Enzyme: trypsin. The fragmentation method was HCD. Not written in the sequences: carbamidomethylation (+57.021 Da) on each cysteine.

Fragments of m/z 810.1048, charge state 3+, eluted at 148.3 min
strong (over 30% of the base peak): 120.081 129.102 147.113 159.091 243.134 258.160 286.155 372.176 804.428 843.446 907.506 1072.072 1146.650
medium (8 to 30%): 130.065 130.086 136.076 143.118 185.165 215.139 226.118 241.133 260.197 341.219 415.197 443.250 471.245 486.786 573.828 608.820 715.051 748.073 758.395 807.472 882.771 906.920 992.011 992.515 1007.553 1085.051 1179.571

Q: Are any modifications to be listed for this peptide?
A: None to report.

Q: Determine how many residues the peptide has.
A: Residue count: 21.

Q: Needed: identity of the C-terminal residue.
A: Lysine [K].

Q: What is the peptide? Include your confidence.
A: WVESLKGILADEDSSRPVWLK (confident, 99%)

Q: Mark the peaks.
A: 147.113 (y(1)), 260.197 (y(2)), 486.786 (y(8)²⁺), 608.820 (y(10)²⁺), 758.395 (y(13)²⁺), 843.446 (y(15)²⁺), 1007.553 (y(18)²⁺), 1072.072 (y(19)²⁺), 715.051 (y(19)³⁺), 748.073 (y(20)³⁺), 286.155 (b(2)), 415.197 (b(3)), 992.011 (b(18)²⁺), 1085.051 (b(19)²⁺), 129.102 (y(1)-H2O), 130.086 (y(1)-NH3), 258.160 (a(2)), 804.428 (precursor-NH3³⁺), 159.091 (W immonium), 992.515 (b(18)²⁺ iso1)